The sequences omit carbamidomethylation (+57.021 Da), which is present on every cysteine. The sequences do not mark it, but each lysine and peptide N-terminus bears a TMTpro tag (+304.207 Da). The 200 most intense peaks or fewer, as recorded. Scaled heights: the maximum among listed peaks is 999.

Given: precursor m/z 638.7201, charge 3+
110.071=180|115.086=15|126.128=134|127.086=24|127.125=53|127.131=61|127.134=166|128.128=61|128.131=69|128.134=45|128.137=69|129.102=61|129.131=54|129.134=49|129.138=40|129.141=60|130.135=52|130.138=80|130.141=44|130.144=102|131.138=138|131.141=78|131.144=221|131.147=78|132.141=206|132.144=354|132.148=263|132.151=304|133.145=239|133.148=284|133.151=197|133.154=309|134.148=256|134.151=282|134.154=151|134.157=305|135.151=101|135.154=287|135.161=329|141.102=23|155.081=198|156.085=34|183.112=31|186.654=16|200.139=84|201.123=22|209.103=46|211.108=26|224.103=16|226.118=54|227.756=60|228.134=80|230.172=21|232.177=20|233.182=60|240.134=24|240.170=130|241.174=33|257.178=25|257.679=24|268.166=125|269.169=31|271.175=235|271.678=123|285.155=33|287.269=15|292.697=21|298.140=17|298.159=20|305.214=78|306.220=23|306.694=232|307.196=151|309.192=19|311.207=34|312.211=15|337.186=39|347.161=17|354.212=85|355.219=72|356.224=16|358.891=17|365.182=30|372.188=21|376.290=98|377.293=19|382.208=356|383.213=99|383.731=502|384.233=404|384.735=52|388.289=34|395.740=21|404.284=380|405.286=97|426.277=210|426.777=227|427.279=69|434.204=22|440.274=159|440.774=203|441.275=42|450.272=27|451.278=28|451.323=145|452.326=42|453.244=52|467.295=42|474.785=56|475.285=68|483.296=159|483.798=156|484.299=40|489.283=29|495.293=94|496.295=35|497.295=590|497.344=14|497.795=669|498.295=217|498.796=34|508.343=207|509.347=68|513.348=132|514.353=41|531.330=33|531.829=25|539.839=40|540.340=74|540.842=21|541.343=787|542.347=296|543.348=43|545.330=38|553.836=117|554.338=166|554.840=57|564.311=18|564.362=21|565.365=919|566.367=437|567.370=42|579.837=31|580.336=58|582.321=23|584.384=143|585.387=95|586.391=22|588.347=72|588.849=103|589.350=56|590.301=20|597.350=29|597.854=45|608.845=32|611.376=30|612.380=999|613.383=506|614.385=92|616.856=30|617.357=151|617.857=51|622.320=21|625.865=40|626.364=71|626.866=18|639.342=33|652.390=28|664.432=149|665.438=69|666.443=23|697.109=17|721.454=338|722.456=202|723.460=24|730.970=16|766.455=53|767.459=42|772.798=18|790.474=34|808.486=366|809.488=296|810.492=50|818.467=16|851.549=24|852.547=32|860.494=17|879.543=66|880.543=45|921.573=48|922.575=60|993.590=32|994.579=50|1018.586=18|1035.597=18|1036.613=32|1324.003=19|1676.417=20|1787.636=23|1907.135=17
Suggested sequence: VHAPGLNLSGVGGK (confidence 0.99)
PTMs: only the fixed ones; Calculated mass: 1913.1344 Da; Precursor error: +2.1 ppm; Explained intensity: 84%; Bond coverage: 13 of 13; Organism: Homo sapiens; Measured neutral mass: 1913.138 Da; Residues whose order the peaks leave open: none
Peaks accounted for:
| m/z | ion |
|---|---|
| 110.071 | immonium H |
| 126.128 | reporter |
| 127.086 | internal PG-CO |
| 127.125 | reporter |
| 127.131 | reporter |
| 127.134 | reporter |
| 128.128 | reporter |
| 128.131 | reporter |
| 128.134 | reporter |
| 128.137 | reporter |
| 129.131 | reporter |
| 129.134 | reporter |
| 129.138 | reporter |
| 129.141 | reporter |
| 130.135 | reporter |
| 130.138 | reporter |
| 130.141 | reporter |
| 130.144 | reporter |
| 131.138 | reporter |
| 131.141 | reporter |
| 131.144 | reporter |
| 131.147 | reporter |
| 132.141 | reporter |
| 132.144 | reporter |
| 132.148 | reporter |
| 132.151 | reporter |
| 133.145 | reporter |
| 133.148 | reporter |
| 133.151 | reporter |
| 133.154 | reporter |
| 134.148 | reporter |
| 134.151 | reporter |
| 134.154 | reporter |
| 134.157 | reporter |
| 135.151 | reporter |
| 135.154 | reporter |
| 135.161 | reporter |
| 155.081 | internal PG |
| 156.085 | internal PG 13C |
| 183.112 | internal LS-H2O |
| 200.139 | internal LN-CO |
| 201.123 | internal LS |
| 209.103 | internal HA |
| 226.118 | internal APG |
| 228.134 | internal LN |
| 268.166 | internal PGL |
| 269.169 | internal PGL 13C |
| 271.175 | b2++ |
| 271.678 | b2++ 13C |
| 285.155 | internal GLN |
| 305.214 | whole tag |
| 306.220 | whole tag 13C |
| 306.694 | b3++ |
| 307.196 | b3++ 13C |
| 355.219 | b4++ |
| 372.188 | internal NLSG |
| 376.290 | a1 |
| 377.293 | a1 13C |
| 382.208 | internal PGLN |
| 383.213 | internal PGLN 13C |
| 383.731 | b5++ |
| 384.233 | b5++ 13C |
| 384.735 | b5++ 13C2 |
| 395.740 | y6-H2O++ |
| 404.284 | b1 |
| 405.286 | b1 13C |
| 440.274 | b6++ |
| 451.323 | y1 |
| 452.326 | y1 13C |
| 495.293 | internal PGLNL |
| 496.295 | internal PGLNL 13C |
| 497.295 | b7++ |
| 497.795 | b7++ 13C |
| 498.295 | b7++ 13C2 |
| 498.796 | b7++ 13C3 |
| 508.343 | y2 |
| 509.347 | y2 13C |
| 513.348 | a2 |
| 514.353 | a2 13C |
| 541.343 | b2 |
| 542.347 | b2 13C |
| 543.348 | b2 13C2 |
| 553.836 | b8++ |
| 565.365 | y3 |
| 566.367 | y3 13C |
| 567.370 | y3 13C2 |
| 584.384 | a3 |
| 585.387 | a3 13C |
| 586.391 | a3 13C2 |
| 588.347 | b9-H2O++ |
| 588.849 | b9-H2O++ 13C |
| 589.350 | b9-H2O++ 13C2 |
| 597.350 | b9++ |
| 612.380 | b3 |
| 613.383 | b3 13C |
| 614.385 | b3 13C2 |
| 616.856 | b10-H2O++ |
| 617.357 | b10-NH3++ |
| 617.857 | b10-NH3++ 13C |
| 625.865 | b10++ |
| 664.432 | y4 |
| 665.438 | y4 13C |
| 666.443 | y4 13C2 |
| 721.454 | y5 |
| 722.456 | y5 13C |
| 723.460 | y5 13C2 |
| 766.455 | b5 |
| 767.459 | b5 13C |
| 790.474 | y6-H2O |
| 808.486 | y6 |
| 809.488 | y6 13C |
| 810.492 | y6 13C2 |
| 851.549 | a6 |
| 879.543 | b6 |
| 880.543 | b6 13C |
| 921.573 | y7 |
| 993.590 | b7 |
| 1018.586 | y8-NH3 |

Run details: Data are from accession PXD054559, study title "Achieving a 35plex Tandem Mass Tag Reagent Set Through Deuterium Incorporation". organism=Homo sapiens. The sample: material: cells. For digestion, trypsin was used. Which fragmentation method? HCD.